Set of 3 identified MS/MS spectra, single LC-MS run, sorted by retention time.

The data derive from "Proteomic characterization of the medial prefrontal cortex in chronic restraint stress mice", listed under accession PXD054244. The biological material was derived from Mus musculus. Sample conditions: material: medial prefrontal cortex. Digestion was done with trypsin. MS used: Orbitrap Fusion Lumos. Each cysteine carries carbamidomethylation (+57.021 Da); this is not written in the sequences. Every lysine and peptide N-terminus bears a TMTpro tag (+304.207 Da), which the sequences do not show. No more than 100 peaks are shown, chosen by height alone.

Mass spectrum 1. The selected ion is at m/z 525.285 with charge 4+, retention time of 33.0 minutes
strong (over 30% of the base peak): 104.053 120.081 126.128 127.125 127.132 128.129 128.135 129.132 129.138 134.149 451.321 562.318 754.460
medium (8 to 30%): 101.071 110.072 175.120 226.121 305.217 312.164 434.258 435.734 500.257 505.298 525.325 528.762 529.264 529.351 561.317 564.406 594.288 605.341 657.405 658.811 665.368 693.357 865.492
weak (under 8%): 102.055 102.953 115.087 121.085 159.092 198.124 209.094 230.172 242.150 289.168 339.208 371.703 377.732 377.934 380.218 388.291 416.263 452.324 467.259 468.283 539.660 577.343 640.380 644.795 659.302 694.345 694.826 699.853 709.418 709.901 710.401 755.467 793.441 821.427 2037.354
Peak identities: Imm-Q = 101.07 | Imm-E = 102.06 | Imm-M = 104.05 | Imm-H = 110.07 | Imm-F = 120.08 | Imm-F iso1 = 121.09 | tag reporter = 126.13 | tag reporter = 127.13 | tag reporter = 127.13 | tag reporter = 128.13 | tag reporter = 128.14 | tag reporter = 129.13 | tag reporter = 129.14 | tag reporter = 134.15 | whole tag = 305.22 | b3++ = 371.70 | b4++ = 435.73 | y1+ = 451.32 | y1+ iso1 = 452.32 | b1+ = 468.28 | b5++ = 500.26 | b6++ = 528.76 | b6++ iso1 = 529.26 | y2+ = 564.41 | a2+ = 577.34 | b7++ = 594.29 | b2+ = 605.34 | b8++ = 658.81
Top candidate: YHHQEGMEAFLK - 99%
Formula: C83[13C]14H146N20[15N]4O25S
Intensity explained: 60%
Backbone bonds with an ion: 10 of 11
Taxon: Mus musculus
Observed mass: 2097.111 Da
Likely interfering peptide: EAGMQPQLQIR, 3+, precursor 525.63. Ions: y1+ = 175.12 | y3+ = 416.26 | b2+ = 505.30 | y4+ = 529.35 | b3+ = 562.32 | y5+ = 657.41 | b4+ = 693.36 | y6+ = 754.46

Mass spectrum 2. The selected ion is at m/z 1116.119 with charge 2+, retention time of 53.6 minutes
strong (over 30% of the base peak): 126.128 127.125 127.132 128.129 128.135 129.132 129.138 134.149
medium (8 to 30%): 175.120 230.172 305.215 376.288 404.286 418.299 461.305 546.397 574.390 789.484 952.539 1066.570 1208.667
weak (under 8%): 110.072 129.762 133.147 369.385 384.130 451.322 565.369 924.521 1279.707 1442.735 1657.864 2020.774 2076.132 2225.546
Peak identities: tag reporter = 126.13 | tag reporter = 127.13 | tag reporter = 127.13 | tag reporter = 128.13 | tag reporter = 128.14 | tag reporter = 129.13 | tag reporter = 129.14 | tag reporter = 133.15 | tag reporter = 134.15 | y1+ = 175.12 | whole tag = 305.22 | a1+ = 376.29 | b1+ = 404.29 | b2+ = 461.31 | a3+ = 546.40 | b3+ = 574.39 | b5+ = 789.48 | b6+ = 952.54 | y9+ = 1066.57 | y11+ = 1208.67 | y12+ = 1279.71 | y13+ = 1442.74 | y15+ = 1657.86
Top candidate: VGLTNYAAAYCTGLLLAR - 90%
Formula: C94[13C]7H164N24[15N]2O28S
Intensity explained: 91%
Backbone bonds with an ion: 8 of 17
Taxon: Mus musculus
Observed mass: 2230.223 Da

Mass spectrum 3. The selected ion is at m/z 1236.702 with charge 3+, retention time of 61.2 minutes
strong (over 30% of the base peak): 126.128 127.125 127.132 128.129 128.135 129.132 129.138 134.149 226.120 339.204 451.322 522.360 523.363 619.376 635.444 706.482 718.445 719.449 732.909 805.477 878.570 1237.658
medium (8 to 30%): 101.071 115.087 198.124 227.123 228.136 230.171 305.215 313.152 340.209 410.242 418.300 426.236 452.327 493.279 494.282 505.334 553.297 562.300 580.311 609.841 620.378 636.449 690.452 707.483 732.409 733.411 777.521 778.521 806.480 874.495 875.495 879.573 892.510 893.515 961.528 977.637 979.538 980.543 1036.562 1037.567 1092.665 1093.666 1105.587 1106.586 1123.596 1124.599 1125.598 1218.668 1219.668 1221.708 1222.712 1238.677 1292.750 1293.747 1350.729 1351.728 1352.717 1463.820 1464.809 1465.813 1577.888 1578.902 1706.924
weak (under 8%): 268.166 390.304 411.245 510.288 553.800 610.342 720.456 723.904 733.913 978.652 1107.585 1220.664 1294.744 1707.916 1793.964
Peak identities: Imm-Q = 101.07 | tag reporter = 126.13 | tag reporter = 127.13 | tag reporter = 127.13 | tag reporter = 128.13 | tag reporter = 128.14 | tag reporter = 129.13 | tag reporter = 129.14 | tag reporter = 134.15 | internal PQ-CO = 198.12 | internal PQ = 226.12 | internal PQ iso1 = 227.12 | internal IN = 228.14 | whole tag = 305.22 | internal SPQ = 313.15 | internal PQL = 339.20 | internal PQL iso1 = 340.21 | a1+ = 390.30 | internal PQLA = 410.24 | internal PQLA iso1 = 411.25 | b1+ = 418.30 | internal SPQL = 426.24 | y1+ = 451.32 | y1+ iso1 = 452.33 | b2+ = 505.33 | y2+ = 522.36 | y2+ iso1 = 523.36 | b3+ = 619.38 | b3+ iso1 = 620.38 | y3+ = 635.44 | y3+ iso1 = 636.45 | a4+ = 690.45 | y4+ = 706.48 | y4+ iso1 = 707.48 | b4+ = 718.45 | b4+ iso1 = 719.45 | b4+ iso2 = 720.46 | y5+ = 777.52 | y5+ iso1 = 778.52 | b5+ = 805.48 | b5+ iso1 = 806.48 | b6-H2O+ = 874.50 | b6-H2O+ iso1 = 875.50 | y6+ = 878.57 | y6+ iso1 = 879.57 | b6+ = 892.51 | b6+ iso1 = 893.52 | b7-H2O+ = 961.53 | y7+ = 977.64 | b7+ = 979.54 | b7+ iso1 = 980.54 | b8+ = 1036.56 | b8+ iso1 = 1037.57 | y8+ = 1092.67 | y8+ iso1 = 1093.67 | b9-H2O+ = 1105.59 | b9-H2O+ iso1 = 1106.59 | b9-H2O+ iso2 = 1107.59 | b9+ = 1123.60 | b9+ iso1 = 1124.60 | b9+ iso2 = 1125.60 | b10-H2O+ = 1218.67 | b10-NH3+ = 1219.67 | b10-NH3+ iso1 = 1220.66 | y9+ = 1221.71 | y9+ iso1 = 1222.71 | y10+ = 1292.75 | y10+ iso1 = 1293.75 | y10+ iso2 = 1294.74 | b11+ = 1350.73 | b11+ iso1 = 1351.73 | b12+ = 1463.82
Top candidate: LSNVSSSGSINLLESPQLATLAEDVTAALAK - 90%
Formula: C149[13C]14H277N37[15N]4O55
Intensity explained: 83%
Backbone bonds with an ion: 21 of 30
Taxon: Mus musculus
Observed mass: 3707.084 Da